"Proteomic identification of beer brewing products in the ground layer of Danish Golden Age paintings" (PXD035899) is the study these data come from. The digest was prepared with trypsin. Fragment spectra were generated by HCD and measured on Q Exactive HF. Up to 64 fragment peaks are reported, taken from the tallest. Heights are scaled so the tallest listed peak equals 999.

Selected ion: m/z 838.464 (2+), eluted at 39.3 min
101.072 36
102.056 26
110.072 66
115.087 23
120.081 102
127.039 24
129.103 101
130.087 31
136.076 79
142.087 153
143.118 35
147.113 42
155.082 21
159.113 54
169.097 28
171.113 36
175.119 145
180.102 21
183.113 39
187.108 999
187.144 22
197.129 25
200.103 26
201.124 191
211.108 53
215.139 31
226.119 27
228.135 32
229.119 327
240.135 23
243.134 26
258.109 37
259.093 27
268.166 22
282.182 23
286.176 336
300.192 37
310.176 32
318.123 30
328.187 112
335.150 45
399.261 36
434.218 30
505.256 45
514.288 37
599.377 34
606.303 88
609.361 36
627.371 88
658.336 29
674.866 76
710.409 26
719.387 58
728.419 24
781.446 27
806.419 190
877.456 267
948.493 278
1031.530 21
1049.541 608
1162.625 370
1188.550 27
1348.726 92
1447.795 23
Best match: EVVK[+58.0055]LTAASITAVC[+57.0215]R [likely]
Measured neutral mass: 1674.913 Da
Matched peaks: y1+ at 175.119, y2+ at 335.150, y3+ at 434.218, y4+ at 505.256, y5+ at 606.303, y6+ at 719.387, y7+ at 806.419, y8+ at 877.456, y9+ at 948.493, y10+ at 1049.541, y11+ at 1162.625, y12+ at 1348.726, y12++ at 674.866, y13+ at 1447.795, b2+ at 229.119, b3+ at 328.187, b4+ at 514.288, b5+ at 627.371, b6+ at 728.419, y2-NH3+ at 318.123, y10-H2O+ at 1031.530, b2-H2O+ at 211.108, b3-H2O+ at 310.176, b5-H2O+ at 609.361, b6-H2O+ at 710.409, b7-H2O+ at 781.446, a1+ at 102.056, a2+ at 201.124, a3+ at 300.192, a5+ at 599.377, internal AV-CO at 143.118, internal AV at 171.113, internal LT-CO at 187.144, internal LT-H2O at 197.129, internal LT at 215.139, internal VK[+58.0055] at 286.176, internal VK[+58.0055]L at 399.261